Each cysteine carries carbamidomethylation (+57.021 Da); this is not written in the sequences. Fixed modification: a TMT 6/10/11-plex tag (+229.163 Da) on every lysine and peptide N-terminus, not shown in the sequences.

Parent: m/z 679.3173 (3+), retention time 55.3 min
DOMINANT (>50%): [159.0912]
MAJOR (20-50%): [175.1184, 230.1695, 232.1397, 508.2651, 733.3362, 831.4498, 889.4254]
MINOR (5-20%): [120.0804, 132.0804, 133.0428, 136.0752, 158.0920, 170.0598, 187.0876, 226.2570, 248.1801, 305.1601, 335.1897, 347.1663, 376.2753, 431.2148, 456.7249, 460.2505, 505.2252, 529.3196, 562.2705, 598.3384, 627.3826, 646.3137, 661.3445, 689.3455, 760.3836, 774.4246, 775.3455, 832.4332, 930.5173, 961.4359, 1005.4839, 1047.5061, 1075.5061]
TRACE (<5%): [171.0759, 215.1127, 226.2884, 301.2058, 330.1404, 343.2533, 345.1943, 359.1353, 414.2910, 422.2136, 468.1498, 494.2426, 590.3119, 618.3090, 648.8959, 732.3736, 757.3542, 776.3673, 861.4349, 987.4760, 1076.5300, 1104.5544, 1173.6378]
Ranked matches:
- DCIDVGWWEGELN[Deamidated]GR | confident
Elemental formula: C86[13C]4H131N22[15N]O29S
Monoisotopic mass: 2034.9308 Da
Error: -0.4 ppm
Intensity explained: 51%
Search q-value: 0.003
Protein: SH3 domain-containing kinase-binding protein 1 (SH3KBP1, Q96B97)
Position in protein: 300-314
Observed mass: 2034.930 Da
Stretches of unproven order: V5-G6, W8-E9, G10-E11
Peak labels: 133.04 -> immonium C(cam), 158.09 -> y1-NH3, 159.09 -> immonium W, 175.12 -> y1, 215.11 -> y2-NH3, 230.17 -> whole tag, 232.14 -> y2, 330.14 -> y3-NH3, 345.19 -> b1, 347.17 -> y3, 460.25 -> y4, 505.23 -> b2, 590.31 -> a3, 618.31 -> b3, 646.31 -> y6, 733.34 -> b4, 861.43 -> a6, 889.43 -> b6, 961.44 -> y8, 1047.51 -> a7, 1075.51 -> b7

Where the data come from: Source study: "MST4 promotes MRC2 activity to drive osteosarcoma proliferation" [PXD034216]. Sample source (organism): Homo sapiens. Conditions of this sample: strain: SaOS-2; material: osteosarcoma cells; tmt mix: MST4 overexpression and empty vector control, three replicates each. Digest: trypsin. Fragmentation by HCD; spectra measured on Orbitrap Fusion.